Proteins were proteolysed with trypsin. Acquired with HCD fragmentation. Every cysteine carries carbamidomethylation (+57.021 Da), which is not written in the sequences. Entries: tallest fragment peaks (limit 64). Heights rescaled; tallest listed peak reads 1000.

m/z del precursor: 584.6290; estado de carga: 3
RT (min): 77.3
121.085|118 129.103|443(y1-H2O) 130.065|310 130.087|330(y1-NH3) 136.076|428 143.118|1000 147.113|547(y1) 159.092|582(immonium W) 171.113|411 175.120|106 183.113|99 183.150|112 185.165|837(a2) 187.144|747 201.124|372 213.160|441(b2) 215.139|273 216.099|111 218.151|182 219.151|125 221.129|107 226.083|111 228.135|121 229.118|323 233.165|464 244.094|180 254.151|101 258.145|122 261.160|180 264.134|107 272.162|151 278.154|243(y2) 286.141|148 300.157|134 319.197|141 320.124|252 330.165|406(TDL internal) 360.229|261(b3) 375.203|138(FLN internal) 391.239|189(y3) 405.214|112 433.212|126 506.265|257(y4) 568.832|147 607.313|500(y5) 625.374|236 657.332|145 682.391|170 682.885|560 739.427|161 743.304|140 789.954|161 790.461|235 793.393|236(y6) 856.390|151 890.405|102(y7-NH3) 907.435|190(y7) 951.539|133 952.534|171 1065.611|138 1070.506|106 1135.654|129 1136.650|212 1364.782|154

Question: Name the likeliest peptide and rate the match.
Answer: LVFLNEENWTDLMK
Probability correct: 99%

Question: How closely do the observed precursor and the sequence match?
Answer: Calculation gives m/z 584.6273, hence an error of +2.9 ppm.

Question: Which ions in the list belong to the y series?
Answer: y1, y2, y3, y4, y5, y6 and y7.

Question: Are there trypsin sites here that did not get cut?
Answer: None were missed.